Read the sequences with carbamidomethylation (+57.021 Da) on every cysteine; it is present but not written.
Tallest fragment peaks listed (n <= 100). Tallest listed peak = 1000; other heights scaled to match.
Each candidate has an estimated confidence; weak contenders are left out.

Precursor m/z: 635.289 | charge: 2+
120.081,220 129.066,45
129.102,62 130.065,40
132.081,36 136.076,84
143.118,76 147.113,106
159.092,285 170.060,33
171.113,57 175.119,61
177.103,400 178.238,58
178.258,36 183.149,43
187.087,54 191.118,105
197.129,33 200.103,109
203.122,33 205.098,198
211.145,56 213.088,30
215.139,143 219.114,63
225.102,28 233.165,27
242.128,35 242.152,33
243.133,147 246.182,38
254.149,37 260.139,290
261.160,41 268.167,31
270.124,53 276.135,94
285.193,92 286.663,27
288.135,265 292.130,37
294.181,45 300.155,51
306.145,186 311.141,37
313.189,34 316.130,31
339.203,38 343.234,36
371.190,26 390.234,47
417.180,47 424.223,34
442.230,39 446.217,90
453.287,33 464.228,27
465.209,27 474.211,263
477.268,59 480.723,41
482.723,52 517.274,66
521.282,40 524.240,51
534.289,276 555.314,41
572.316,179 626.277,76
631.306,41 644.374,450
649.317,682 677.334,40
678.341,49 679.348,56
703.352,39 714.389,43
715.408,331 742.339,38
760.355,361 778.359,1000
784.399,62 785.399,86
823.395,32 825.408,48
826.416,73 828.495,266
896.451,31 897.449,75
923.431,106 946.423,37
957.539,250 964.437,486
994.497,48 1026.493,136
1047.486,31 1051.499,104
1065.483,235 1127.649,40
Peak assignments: y1 +K at 147.11, y2 +V at 246.18, y4 +GS at 390.23, y5 +S at 477.27, y6 +G at 534.29, y7 +D at 649.32, y8 +E at 778.36, y9 +W at 964.44, y9^2+ at 482.72, y10 +T at 1065.48, b2 +GF at 205.10, b3 +T at 306.15, y1-18 at 129.10, y7-18 at 631.31, y8-18 at 760.36, y9-18 at 946.42, y10-18 at 1047.49, y10-18^2+ at 524.24, b2-18 at 187.09, b3-18 at 288.14, b4-18 at 474.21, a2 at 177.10, internal WE at 316.13, internal TWE at 417.18, immonium F at 120.08, immonium W at 159.09
Proposed sequence: GFTWEDGSGSVK, probability 99%
Modifications: none
Calculated monoisotopic mass: 1268.5673 Da
Source protein: Copper amine oxidase-like protein (Moth_2343, Q2RG10)
Position in protein: 216-227
Protein's organism: Moorella thermoacetica
Observed mass: 1268.563 Da
Cleavage: one end was not made by the enzyme
Residues the ladder does not order: G1-F2, G9-S10

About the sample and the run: The specimen is from Moorella thermoacetica ATCC 39073. The sample: strain: ATCC 39073. Digestion: trypsin. The spectra come from Orbitrap Fusion Lumos, and fragmentation was by HCD.